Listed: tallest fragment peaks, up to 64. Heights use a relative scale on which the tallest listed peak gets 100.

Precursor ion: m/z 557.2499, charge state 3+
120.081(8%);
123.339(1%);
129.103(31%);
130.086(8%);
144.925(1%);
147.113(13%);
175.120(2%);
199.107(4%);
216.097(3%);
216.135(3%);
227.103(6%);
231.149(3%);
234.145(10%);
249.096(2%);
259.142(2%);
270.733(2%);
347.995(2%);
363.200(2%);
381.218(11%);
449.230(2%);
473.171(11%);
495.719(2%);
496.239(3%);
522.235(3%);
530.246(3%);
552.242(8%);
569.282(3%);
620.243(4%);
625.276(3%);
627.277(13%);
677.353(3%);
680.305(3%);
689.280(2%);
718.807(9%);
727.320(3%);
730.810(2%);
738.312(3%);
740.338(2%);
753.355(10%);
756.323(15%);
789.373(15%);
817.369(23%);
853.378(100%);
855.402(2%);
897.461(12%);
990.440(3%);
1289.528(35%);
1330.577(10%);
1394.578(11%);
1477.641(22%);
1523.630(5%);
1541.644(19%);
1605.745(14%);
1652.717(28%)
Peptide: KFM[+15.9949]EQHPEMDFSK, almost certain, 99%
Formula: C73H108N18O23S2; Mass error: +0.2 ppm; Order not fixed by the main ion series: M3-E4
Peak identities:
| m/z | ion |
|---|---|
| 120.081 | imm F |
| 129.103 | y(1)-H2O |
| 130.086 | y(1)-NH3 |
| 147.113 | y(1) |
| 199.107 | int. PE-CO |
| 216.135 | y(2)-H2O |
| 227.103 | int. PE |
| 234.145 | y(2) |
| 259.142 | b(2)-NH3 |
| 363.200 | y(3)-H2O |
| 381.218 | y(3) |
| 473.171 | int. PEMD |
| 495.719 | y(8)++ |
| 496.239 | y(4) |
| 522.235 | b(8)++ |
| 552.242 | b(4) |
| 620.243 | int. PEMDF |
| 627.277 | y(5) |
| 680.305 | b(5) |
| 689.280 | y(11)-NH3++ |
| 718.807 | b(11)++ |
| 738.312 | y(6)-H2O |
| 756.323 | y(6) |
| 789.373 | a(6) |
| 817.369 | b(6) |
| 853.378 | y(7) |
| 990.440 | y(8) |
| 1289.528 | b(10) |
| 1330.577 | y(11)-CH4SO |
| 1394.578 | y(11) |
| 1477.641 | y(12)-CH4SO |
| 1523.630 | b(12) |
| 1541.644 | y(12) |

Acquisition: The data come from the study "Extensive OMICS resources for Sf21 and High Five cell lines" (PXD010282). The study's record names Spodoptera frugiperda and Trichoplusia ni. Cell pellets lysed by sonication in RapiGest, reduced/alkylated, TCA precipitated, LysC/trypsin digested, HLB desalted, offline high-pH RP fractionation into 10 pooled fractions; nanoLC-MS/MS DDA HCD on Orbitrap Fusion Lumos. Recorded for this sample: strain: High Five; material: cells; extract: tryptic peptides, high pH reversed-phase prefractionated; method: MaxQuant Andromeda peak list, HCD FTMS. The protease here was trypsin. Where isotope peaks gave a fragment's charge, it was converted to its singly charged m/z.